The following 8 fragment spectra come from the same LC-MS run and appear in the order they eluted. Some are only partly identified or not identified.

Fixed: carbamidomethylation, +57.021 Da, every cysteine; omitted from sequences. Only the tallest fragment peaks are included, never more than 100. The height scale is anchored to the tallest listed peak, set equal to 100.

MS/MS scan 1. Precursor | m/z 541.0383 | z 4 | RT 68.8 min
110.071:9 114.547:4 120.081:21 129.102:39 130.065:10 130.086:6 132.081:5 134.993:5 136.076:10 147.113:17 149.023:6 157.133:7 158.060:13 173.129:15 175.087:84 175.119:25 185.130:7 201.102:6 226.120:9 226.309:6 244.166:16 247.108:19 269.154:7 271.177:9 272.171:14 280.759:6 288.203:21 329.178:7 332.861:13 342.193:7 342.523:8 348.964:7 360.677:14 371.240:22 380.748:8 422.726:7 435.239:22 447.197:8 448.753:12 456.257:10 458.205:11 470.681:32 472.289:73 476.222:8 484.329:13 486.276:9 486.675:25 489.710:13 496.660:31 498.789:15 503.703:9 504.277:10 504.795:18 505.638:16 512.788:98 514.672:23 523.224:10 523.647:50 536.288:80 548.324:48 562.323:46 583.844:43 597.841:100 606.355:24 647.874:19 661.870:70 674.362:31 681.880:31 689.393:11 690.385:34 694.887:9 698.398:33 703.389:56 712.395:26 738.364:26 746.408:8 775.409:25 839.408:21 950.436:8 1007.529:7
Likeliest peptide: VARELGRNQVAQTWTM(diox)LR - 0.60; VARELGRNQVAQTW(diox)TMLR - 0.30
These differ only in where the modification sits.
Peak identities (first sequence): 175.119 = y1, 288.203 = y2, 226.120 = y3(2+), 738.364 = y5, 839.408 = y6, 456.257 = b4, 448.753 = b8(2+), 512.788 = b9(2+), 342.193 = b9(3+), 562.323 = b10(2+), 597.841 = b11(2+), 661.870 = b12(2+), 712.395 = b13(2+), 271.177 = y2-NH3, 360.677 = y5-H2O(2+), 950.436 = y7-NH3, 1007.529 = b9-NH3, 504.277 = b9-NH3(2+), 703.389 = b13-H2O(2+)

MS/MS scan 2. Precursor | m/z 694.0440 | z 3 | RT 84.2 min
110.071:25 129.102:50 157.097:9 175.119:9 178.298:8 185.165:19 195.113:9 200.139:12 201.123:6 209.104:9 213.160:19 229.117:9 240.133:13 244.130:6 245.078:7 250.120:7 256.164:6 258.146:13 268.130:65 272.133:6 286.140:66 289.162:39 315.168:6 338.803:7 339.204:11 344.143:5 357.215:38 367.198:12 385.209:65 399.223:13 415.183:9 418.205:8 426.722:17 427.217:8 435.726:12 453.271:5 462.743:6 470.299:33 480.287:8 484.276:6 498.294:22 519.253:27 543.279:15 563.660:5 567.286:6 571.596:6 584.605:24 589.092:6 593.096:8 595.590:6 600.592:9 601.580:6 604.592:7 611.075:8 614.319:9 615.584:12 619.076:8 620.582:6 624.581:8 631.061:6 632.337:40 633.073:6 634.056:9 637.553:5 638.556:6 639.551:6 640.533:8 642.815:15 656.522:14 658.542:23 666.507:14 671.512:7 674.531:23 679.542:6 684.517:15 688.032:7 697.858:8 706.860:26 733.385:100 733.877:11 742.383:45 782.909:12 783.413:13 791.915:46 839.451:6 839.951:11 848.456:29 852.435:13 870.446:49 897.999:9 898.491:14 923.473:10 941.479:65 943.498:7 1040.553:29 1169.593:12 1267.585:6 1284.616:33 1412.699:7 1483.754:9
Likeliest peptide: K(fo)EVIVAKDEVAHTLTENR - 0.55; (fo)-KEVIVAKDEVAHTLTENR - 0.35
These differ only in where the modification sits.
Peak identities (first sequence): 175.119 = y1, 289.162 = y2, 418.205 = y3, 519.253 = y4, 632.337 = y5, 733.385 = y6, 367.198 = y6(2+), 870.446 = y7, 435.726 = y7(2+), 941.479 = y8, 1169.593 = y10, 1284.616 = y11, 642.815 = y11(2+), 706.860 = y12(2+), 1483.754 = y13, 742.383 = y13(2+), 791.915 = y14(2+), 848.456 = y15(2+), 897.999 = y16(2+), 286.140 = b2, 385.209 = b3, 498.294 = b4, 272.133 = y2-NH3, 852.435 = y7-H2O, 426.722 = y7-H2O(2+), 427.217 = y7-NH3(2+), 923.473 = y8-H2O, 1267.585 = y11-NH3, 697.858 = y12-H2O(2+), 782.909 = y14-H2O(2+), 839.451 = y15-H2O(2+), 839.951 = y15-NH3(2+), 268.130 = b2-H2O, 480.287 = b4-H2O, 129.102 = a1, 258.146 = a2, 357.215 = a3, 470.299 = a4, 688.032 = precursor-H2O(3+), 1040.553 = precursor(2+), 185.165 = internal VI-CO, 200.139 = internal AK, 201.123 = internal EV-CO, 209.104 = internal AH, 213.160 = internal VI, 229.117 = internal EV, 244.130 = internal KD, 245.078 = internal DE, 315.168 = internal AKD, 344.143 = internal DEV, 415.183 = internal DEVA, 110.071 = Imm-H, 783.413 = y14-H2O(2+)+i

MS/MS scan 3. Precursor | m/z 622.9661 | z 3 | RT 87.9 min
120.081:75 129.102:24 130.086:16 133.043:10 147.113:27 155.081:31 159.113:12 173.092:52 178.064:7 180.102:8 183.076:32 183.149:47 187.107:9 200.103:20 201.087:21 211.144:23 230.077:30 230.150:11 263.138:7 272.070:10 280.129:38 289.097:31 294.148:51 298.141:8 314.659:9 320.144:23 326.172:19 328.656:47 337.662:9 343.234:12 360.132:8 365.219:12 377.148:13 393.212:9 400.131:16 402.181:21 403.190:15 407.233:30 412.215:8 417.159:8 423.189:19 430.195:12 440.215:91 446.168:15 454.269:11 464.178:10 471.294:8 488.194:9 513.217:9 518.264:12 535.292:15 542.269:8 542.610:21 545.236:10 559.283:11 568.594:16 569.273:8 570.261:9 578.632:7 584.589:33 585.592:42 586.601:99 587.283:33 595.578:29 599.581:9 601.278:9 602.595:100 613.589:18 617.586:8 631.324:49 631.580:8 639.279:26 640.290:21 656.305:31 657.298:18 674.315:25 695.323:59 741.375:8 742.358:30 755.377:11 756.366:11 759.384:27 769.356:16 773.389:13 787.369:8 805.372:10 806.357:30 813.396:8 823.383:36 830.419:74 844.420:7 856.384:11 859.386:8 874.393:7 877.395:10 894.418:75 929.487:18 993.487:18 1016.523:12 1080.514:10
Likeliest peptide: EAPLNN(deam)FSVAQCQLM(ox)K - 0.65; EAPLN(deam)NFSVAQCQLM(ox)K - 0.35
These differ only in where the modification sits.
Peak identities (first sequence): 147.113 = y1, 294.148 = y2, 407.233 = y3, 535.292 = y4, 695.323 = y5, 823.383 = y6, 894.418 = y7, 993.487 = y8, 1080.514 = y9, 201.087 = b2, 298.141 = b3, 640.290 = b6, 787.369 = b7, 874.393 = b8, 129.102 = y1-H2O, 130.086 = y1-NH3, 230.150 = y2-CH4SO, 343.234 = y3-CH4SO, 471.294 = y4-CH4SO, 518.264 = y4-NH3, 631.324 = y5-CH4SO, 759.384 = y6-CH4SO, 806.357 = y6-NH3, 830.419 = y7-CH4SO, 877.395 = y7-NH3, 929.487 = y8-CH4SO, 1016.523 = y9-CH4SO, 183.076 = b2-H2O, 280.129 = b3-H2O, 393.212 = b4-H2O, 769.356 = b7-H2O, 856.384 = b8-H2O, 173.092 = a2, 360.132 = internal AQC, 377.148 = internal NN(deam)F, 402.181 = internal CQL, 417.159 = internal QCQ, 440.215 = internal PLNN(deam), 464.178 = internal NN(deam)FS, 488.194 = internal AQCQ, 587.283 = internal PLNN(deam)F, 674.315 = internal PLNN(deam)FS, 120.081 = Imm-F, 133.043 = Imm-C(cam)

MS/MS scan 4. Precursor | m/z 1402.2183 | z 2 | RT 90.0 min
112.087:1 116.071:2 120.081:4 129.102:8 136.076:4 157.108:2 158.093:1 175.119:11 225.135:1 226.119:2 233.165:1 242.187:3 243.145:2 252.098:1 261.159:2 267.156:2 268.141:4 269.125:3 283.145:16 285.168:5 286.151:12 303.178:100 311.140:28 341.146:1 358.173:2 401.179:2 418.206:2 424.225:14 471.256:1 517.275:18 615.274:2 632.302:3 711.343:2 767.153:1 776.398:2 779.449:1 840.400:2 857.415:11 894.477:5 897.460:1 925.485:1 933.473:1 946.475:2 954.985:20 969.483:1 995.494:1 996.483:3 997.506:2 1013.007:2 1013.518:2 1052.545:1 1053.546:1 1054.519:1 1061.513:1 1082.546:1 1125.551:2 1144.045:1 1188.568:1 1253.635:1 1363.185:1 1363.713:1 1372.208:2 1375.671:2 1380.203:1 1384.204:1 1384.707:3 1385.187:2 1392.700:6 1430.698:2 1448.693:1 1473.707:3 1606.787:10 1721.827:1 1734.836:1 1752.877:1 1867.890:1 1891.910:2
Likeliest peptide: YFLLKNDGTFIGYKERPQDVDQR selected as M+1 - 0.99
Molecular formula: C127H192N34O38 | Explained intensity: 78%
Peak identities: 175.119 = y1, 303.178 = y2, 418.206 = y3, 517.275 = y4, 632.302 = y5, 857.415 = y7, 1013.518 = y8, 954.985 = y16(2+), 311.140 = b2, 424.225 = b3, 779.449 = b6, 894.477 = b7, 1052.545 = b9, 157.108 = y1-H2O, 158.093 = y1-NH3, 285.168 = y2-H2O, 286.151 = y2-NH3, 401.179 = y3-NH3, 615.274 = y5-NH3, 996.483 = y8-NH3, 1253.635 = y10-NH3, 1473.707 = y12-NH3, 946.475 = y16-NH3(2+), 283.145 = a2, 226.119 = internal PQ, 233.165 = internal FL-CO, 242.187 = internal LK, 243.145 = internal KN, 261.159 = internal FL, 341.146 = internal PQD, 358.173 = internal KND, 471.256 = internal LKND, 112.087 = Imm-R-NH3, 120.081 = Imm-F, 136.076 = Imm-Y, 1053.546 = b9+i

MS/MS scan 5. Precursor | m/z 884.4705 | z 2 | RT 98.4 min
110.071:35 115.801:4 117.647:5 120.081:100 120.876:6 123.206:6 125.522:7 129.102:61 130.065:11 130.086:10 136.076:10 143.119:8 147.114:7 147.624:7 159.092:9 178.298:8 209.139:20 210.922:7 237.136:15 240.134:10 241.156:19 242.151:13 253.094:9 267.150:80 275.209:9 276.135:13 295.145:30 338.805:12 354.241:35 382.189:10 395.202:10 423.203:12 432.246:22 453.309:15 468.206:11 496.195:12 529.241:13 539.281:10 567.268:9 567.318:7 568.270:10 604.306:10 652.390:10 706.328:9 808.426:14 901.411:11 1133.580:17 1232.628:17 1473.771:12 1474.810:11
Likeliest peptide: FFAGIVW(ox)QHVYEKK - 0.70
Peak identities: 147.114 = y1, 275.209 = y2, 567.318 = y4, 1133.580 = y8, 1232.628 = y9, 1473.771 = y12, 295.145 = b2, 423.203 = b4, 129.102 = y1-H2O, 130.086 = y1-NH3, 267.150 = a2, 209.139 = internal HV-CO, 237.136 = internal HV, 242.151 = internal AGI, 276.135 = internal FAG, 529.241 = internal HVYE, 567.268 = internal VW(ox)QH, 110.071 = Imm-H, 120.081 = Imm-F, 136.076 = Imm-Y, 159.092 = Imm-W

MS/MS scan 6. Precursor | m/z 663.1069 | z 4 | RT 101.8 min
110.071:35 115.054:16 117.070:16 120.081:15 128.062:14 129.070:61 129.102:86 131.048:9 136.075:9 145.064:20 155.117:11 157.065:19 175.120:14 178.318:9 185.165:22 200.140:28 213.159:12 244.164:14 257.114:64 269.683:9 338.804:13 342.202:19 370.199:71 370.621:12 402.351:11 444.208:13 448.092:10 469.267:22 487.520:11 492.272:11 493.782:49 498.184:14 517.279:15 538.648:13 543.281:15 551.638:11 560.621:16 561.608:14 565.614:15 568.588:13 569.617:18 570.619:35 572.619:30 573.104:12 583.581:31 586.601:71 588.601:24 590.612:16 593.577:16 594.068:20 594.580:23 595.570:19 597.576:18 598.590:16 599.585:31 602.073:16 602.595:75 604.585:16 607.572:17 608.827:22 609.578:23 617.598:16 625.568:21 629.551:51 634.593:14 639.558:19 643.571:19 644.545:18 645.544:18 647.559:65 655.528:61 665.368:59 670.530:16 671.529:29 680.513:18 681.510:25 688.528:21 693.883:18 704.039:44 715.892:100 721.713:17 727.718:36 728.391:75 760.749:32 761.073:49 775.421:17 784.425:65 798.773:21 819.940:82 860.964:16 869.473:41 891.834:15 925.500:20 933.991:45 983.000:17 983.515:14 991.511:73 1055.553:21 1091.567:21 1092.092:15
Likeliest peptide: (fo)-EVIVAKDEVAHTLTENRVLQNSR - 0.85
Molecular formula: C112H189N35O39 | Explained intensity: 35%
Peak identities: 175.120 = y1, 493.782 = y8(2+), 608.827 = y10(2+), 665.368 = y11(2+), 715.892 = y12(2+), 784.425 = y13(2+), 819.940 = y14(2+), 869.473 = y15(2+), 933.991 = y16(2+), 991.511 = y17(2+), 1055.553 = y18(2+), 704.039 = y18(3+), 727.718 = y19(3+), 760.749 = y20(3+), 257.114 = b2, 370.199 = b3, 469.267 = b4, 775.421 = y13-H2O(2+), 860.964 = y15-NH3(2+), 983.000 = y17-NH3(2+), 342.202 = a3, 444.208 = internal AKDE, 110.071 = Imm-H

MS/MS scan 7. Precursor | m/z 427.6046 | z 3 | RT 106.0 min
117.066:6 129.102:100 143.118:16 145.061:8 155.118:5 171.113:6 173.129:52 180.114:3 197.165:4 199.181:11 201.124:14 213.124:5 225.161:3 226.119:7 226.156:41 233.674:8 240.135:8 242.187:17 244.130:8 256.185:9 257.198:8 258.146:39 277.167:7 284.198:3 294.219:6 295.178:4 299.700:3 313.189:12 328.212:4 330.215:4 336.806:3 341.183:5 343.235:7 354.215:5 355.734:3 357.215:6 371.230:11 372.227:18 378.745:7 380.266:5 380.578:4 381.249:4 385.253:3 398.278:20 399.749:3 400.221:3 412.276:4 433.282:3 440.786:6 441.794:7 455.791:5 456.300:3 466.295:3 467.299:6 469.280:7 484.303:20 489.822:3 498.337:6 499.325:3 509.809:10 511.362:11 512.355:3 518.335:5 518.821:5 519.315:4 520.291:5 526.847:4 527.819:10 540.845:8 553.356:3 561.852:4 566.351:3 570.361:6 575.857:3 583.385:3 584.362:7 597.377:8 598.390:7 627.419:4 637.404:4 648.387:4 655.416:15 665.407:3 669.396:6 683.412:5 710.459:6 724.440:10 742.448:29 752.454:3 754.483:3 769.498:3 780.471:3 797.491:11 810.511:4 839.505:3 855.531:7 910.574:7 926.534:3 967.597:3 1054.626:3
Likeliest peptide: unknown

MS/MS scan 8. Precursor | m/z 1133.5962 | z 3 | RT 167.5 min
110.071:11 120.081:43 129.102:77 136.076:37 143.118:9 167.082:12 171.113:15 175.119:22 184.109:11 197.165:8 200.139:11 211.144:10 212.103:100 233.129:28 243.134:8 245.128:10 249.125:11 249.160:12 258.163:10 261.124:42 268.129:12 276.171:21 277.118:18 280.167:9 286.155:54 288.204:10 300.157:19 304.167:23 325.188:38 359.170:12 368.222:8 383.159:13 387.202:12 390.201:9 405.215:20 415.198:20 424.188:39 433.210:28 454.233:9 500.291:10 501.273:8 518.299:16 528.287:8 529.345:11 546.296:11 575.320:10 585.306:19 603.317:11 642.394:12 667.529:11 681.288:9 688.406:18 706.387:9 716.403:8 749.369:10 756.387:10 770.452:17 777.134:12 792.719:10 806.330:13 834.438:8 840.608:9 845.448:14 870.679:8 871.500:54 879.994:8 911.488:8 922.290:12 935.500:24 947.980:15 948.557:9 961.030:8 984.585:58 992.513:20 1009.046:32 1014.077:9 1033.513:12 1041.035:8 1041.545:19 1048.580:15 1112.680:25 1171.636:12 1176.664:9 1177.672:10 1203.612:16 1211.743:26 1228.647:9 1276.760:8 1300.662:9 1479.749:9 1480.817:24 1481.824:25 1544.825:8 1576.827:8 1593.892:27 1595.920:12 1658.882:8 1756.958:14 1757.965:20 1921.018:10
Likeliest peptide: no peptide assigned

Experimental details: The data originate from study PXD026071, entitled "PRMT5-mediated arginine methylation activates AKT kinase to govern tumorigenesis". Sample from Homo sapiens. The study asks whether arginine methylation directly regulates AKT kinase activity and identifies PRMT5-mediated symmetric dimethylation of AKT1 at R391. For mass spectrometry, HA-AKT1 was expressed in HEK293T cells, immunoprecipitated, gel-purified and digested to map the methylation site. Conditions of this sample: strain: HEK293T; material: cells; genotype: HA-AKT1 overexpression; time: 48 h post transfection; extract: HA immunoprecipitation, AKT1 gel band. Protein cleavage by trypsin. Fragment spectra were generated by HCD and measured on Orbitrap Fusion Lumos.